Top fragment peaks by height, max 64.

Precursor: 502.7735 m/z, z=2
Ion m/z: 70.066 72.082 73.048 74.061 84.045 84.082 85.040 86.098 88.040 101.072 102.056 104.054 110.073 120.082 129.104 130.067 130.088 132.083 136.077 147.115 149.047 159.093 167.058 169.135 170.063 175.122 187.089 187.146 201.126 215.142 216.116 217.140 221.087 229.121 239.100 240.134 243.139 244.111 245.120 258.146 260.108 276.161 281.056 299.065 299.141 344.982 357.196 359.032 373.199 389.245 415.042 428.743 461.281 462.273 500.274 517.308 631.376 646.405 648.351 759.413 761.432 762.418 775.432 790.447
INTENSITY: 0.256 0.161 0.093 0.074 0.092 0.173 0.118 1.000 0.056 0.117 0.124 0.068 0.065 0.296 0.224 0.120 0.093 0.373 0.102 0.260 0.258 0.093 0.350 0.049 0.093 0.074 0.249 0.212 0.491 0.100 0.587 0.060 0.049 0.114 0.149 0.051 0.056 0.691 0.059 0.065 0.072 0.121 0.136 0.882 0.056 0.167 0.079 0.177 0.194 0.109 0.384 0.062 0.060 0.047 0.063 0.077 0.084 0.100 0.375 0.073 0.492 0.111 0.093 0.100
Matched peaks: 147.115 is y1, 276.161 is y2, 389.245 is y3, 517.308 is y4, 648.351 is y5, 761.432 is y6, 244.111 is b2, 357.196 is b3, 129.104 is y1-H2O, 130.088 is y1-NH3, 258.146 is y2-H2O, 500.274 is y4-NH3, 216.116 is a2, 84.045 is Imm-E-H2O, 84.082 is Imm-K-NH3, 86.098 is Imm-L/I, 101.072 is Imm-Q, 102.056 is Imm-E, 104.054 is Imm-M, 159.093 is Imm-W
Proposed peptide: GWLMQLEK
Posterior probability: 99%
Close rivals: none
Molecular formula: C46H73N11O12S
Mass error: +16.3 ppm
Matched intensity: 41%
Protein: Cytoplasmic dynein 1 heavy chain 1 (DYNC1H1, Q14204)

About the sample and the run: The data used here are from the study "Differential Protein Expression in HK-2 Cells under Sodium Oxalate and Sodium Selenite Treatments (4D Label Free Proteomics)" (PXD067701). The sample was taken from Homo sapiens. Sample conditions: strain: HK-2; material: cells; treatment: sodium oxalate. The proteins had been digested by trypsin. Spectra were recorded on Q Exactive using HCD fragmentation.